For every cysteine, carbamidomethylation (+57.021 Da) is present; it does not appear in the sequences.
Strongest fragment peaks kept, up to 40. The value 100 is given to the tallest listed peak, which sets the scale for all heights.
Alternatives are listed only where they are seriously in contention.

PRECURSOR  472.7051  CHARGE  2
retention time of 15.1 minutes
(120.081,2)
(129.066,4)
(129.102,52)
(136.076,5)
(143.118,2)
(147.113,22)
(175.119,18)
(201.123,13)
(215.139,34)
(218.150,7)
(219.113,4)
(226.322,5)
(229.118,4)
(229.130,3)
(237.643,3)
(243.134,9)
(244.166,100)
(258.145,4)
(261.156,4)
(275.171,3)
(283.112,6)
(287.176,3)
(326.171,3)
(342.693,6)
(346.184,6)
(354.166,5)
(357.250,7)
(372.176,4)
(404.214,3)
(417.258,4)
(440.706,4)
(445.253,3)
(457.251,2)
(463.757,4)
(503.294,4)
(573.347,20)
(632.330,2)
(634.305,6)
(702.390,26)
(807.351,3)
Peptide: M(+15.99)YTEGEAK (very likely, 90%)
Share of listed intensity explained: 28% | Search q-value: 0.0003 | Taxon: Rattus norvegicus
Assigned peaks: 129.102: y(1)-H2O, 136.076: imm Y, 147.113: y(1), 201.123: y(2)-NH3, 218.150: y(2), 283.112: a(2), 404.214: y(4), 440.706: parent-CH4SO²⁺, 634.305: y(6)

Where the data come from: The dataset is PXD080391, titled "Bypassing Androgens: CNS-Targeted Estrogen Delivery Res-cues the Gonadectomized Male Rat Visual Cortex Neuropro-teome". The sample derives from Rattus norvegicus. Sample details: strain: Brown Norway; material: visual cortex. Proteolytic enzyme: trypsin. The peptides were measured on Orbitrap Exploris 480.